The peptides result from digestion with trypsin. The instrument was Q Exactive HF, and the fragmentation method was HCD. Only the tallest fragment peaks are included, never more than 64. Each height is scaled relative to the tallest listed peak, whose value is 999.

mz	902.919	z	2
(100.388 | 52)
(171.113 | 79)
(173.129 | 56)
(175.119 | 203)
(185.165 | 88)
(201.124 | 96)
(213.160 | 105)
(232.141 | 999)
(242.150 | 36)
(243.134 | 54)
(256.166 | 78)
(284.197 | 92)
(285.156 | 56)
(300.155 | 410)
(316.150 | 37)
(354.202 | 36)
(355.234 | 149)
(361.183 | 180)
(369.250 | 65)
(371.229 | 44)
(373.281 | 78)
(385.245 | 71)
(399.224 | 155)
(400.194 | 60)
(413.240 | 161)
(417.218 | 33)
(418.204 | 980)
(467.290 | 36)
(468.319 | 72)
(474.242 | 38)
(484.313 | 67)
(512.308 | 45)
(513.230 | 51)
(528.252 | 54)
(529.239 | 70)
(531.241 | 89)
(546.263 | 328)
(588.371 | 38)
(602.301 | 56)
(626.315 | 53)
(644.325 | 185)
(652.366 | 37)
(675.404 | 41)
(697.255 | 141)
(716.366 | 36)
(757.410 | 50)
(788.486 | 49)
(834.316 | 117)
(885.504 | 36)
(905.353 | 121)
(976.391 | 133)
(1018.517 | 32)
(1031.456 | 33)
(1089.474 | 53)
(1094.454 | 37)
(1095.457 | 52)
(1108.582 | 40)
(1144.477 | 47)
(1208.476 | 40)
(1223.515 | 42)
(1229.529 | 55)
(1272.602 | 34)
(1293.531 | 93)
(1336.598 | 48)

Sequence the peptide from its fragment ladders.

The 2+ precursor ion, m/z 902.919, has neutral mass 1803.823 Da.

In the y series, reading runs from the C-terminus and begins at water plus a proton (19.018):
y1 175.119: +156.101 = R
y2 232.141: +57.022 = G
y3 361.183: +129.042 = E
y4 418.204: +57.021 = G
y5 546.263: +128.059 = Q
y6 697.255: +150.992 = C(+47.98)
y7 834.316: +137.061 = H
y8 905.353: +71.037 = A
y9 976.391: +71.038 = A
y10 1089.474: +113.083 = L/I
y12 1293.531: +204.057 = possibly G + M(+15.99) (order not shown)
MH+ exceeds the last y ion by 511.30, corresponding to an unread stretch

b series, N-terminal end first, starting from the mass of a proton (1.007):
b2 171.113: +170.106 = possibly A + V, or G + L/I (order not shown)
b3 300.155: +129.042 = E
b4 413.240: +113.085 = L/I
b5 512.308: +99.068 = V
b7 716.366: +204.058 = possibly G + M(+15.99) (order not shown)
b(n) 1108.582: +392.216 = an unread stretch

That gives [gap 170.106]ELV[gap 204.058]LAAHC(triox)QGEGR; these steps do not settle the rest. Leu and Ile weigh the same, so both are written L.

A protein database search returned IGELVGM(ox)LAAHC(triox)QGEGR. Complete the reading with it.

The gap of 170.106 is IG, calculated 170.106.
The gap of 204.058 is GM(ox), calculated 204.057.
The peptide's calculated mass is 1803.824 Da.

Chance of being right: 0.90
Ion assignments: {"b2": 171.113, "y1": 175.119, "int LV-CO": 185.165, "int LV": 213.160, "y2": 232.141, "int EL": 243.134, "int LAA": 256.166, "b3": 300.155, "y3": 361.183, "a4": 385.245, "int GELV": 399.224, "y4-H2O": 400.194, "b4": 413.240, "int LVGM(ox)": 417.218, "y4": 418.204, "a5": 484.313, "b5": 512.308, "y5-H2O": 528.252, "y5-NH3": 529.239, "y5": 546.263, "b7-CH4SO": 652.366, "y6": 697.255, "b7": 716.366, "y7": 834.316, "y8": 905.353, "y9": 976.391, "y10": 1089.474, "b11": 1108.582, "y12-CH4SO": 1229.529, "y12": 1293.531}